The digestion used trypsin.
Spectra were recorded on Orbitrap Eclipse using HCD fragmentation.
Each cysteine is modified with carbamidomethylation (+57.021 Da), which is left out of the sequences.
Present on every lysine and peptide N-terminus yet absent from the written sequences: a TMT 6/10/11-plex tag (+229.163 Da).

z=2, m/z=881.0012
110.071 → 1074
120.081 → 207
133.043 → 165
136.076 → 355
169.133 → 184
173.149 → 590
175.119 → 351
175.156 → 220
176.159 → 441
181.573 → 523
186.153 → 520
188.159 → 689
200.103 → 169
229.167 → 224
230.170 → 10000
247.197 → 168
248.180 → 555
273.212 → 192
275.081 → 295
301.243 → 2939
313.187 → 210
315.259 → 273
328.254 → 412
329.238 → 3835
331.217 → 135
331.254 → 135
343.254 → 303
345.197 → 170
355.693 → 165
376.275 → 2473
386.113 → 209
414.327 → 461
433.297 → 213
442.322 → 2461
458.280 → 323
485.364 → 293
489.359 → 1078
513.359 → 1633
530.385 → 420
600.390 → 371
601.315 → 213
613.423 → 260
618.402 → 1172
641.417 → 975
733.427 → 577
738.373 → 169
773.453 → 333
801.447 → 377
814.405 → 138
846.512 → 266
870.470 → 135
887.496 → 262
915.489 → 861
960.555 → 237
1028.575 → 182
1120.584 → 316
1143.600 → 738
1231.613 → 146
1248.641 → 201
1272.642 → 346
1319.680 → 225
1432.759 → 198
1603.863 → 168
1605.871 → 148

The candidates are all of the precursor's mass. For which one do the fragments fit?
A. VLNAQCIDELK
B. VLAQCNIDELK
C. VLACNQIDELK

Pick B, VLAQCNIDELK. Matched b and y ion counts: 13 for A, 19 for B and 15 for C.

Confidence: 99%
Peaks accounted for: imm. C(cam) (133.043), int. AQ (200.103), whole tag (230.170), int. CN (275.081), a1 (301.243), int. LAQ (313.187), b1 (329.238), y1 (376.275), a2 (414.327), b2 (442.322), a3 (485.364), y2 (489.359), b3 (513.359), y3-H2O (600.390), a4 (613.423), y3 (618.402), b4 (641.417), y4 (733.427), a5 (773.453), b5 (801.447), y5 (846.512), a6 (887.496), b6 (915.489), y6 (960.555), b7 (1028.575), y7 (1120.584), b8 (1143.600), y8-NH3 (1231.613), y8 (1248.641), b9 (1272.642), y9 (1319.680), y10 (1432.759)